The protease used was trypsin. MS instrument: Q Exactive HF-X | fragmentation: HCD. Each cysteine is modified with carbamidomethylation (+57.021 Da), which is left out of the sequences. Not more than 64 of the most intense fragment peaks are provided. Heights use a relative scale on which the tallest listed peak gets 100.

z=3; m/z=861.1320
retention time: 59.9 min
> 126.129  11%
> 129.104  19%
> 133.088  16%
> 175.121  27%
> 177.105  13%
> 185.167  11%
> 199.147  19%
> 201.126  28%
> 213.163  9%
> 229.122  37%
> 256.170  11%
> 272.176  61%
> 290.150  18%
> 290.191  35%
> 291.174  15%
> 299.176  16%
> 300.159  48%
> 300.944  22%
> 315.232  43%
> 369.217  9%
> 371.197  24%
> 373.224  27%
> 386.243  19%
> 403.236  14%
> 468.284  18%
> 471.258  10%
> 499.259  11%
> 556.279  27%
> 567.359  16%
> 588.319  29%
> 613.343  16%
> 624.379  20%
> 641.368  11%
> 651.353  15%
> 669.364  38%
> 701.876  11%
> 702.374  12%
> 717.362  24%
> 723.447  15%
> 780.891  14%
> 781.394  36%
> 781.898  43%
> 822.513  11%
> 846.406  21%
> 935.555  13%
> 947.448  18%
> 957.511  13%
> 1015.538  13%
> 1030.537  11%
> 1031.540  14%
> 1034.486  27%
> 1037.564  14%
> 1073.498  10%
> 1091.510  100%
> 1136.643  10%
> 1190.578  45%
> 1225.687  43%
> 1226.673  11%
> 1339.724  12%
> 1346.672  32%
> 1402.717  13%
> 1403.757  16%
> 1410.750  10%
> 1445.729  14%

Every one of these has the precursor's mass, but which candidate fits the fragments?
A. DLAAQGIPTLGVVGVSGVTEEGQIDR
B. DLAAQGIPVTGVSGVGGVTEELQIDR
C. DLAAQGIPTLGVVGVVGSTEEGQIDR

Candidate C, DLAAQGIPTLGVVGVVGSTEEGQIDR. The number of matched b and y ions is 18 for A, 9 for B and 20 for C.

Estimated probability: 0.99
Ions assigned:
  175.121 y1
  290.150 y2
  403.236 y3
  588.319 y5
  717.362 y6
  846.406 y7
  947.448 y8
  1034.486 y9
  1091.510 y10
  1190.578 y11
  1346.672 y13
  1445.729 y14
  229.122 b2
  300.159 b3
  371.197 b4
  499.259 b5
  556.279 b6
  669.364 b7
  1037.564 b11
  1136.643 b12
  1073.498 y10-H2O
  651.353 b7-H2O
  201.126 a2
  641.368 a7
  199.147 VV internal
  256.170 LAA internal
  299.176 QGI internal
  369.217 GIPT internal
  468.284 PTLGV internal
  567.359 PTLGVV internal